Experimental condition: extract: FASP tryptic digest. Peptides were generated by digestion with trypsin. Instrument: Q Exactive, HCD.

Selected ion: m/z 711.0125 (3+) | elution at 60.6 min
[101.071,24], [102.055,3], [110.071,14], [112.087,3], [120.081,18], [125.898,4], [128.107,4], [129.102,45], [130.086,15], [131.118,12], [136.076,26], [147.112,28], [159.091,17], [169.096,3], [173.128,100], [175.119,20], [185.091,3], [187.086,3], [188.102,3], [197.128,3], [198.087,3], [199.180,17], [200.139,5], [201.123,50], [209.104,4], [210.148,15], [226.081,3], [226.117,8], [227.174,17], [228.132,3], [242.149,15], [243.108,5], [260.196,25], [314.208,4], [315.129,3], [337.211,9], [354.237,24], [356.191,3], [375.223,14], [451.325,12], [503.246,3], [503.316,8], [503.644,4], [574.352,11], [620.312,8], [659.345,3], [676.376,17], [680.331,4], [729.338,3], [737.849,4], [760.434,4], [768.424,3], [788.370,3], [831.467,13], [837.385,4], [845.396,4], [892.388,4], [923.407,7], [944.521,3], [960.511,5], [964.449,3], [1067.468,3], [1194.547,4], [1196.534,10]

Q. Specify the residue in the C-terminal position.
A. The residue is lysine (K).

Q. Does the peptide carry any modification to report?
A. The answer is no.

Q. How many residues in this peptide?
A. Residue count: 19.

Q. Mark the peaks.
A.
  147.112 y1
  260.196 y2
  375.223 y3
  503.316 y4
  574.352 y5
  760.434 y6
  831.467 y7
  960.511 y8
  680.331 y12(2+)
  737.849 y13(2+)
  788.370 y14(2+)
  845.396 y15(2+)
  201.123 b2
  314.208 b3
  129.102 y1-H2O
  130.086 y1-NH3
  729.338 y13-NH3(2+)
  173.128 a2
  200.139 int. AK
  242.149 int. LQ
  243.108 int. QN
  315.129 int. NEA
  356.191 int. LQN
  101.071 imm Q
  102.055 imm E
  159.091 imm W

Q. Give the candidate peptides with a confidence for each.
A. TVLQNTDGNNNEAWAKDLK 99%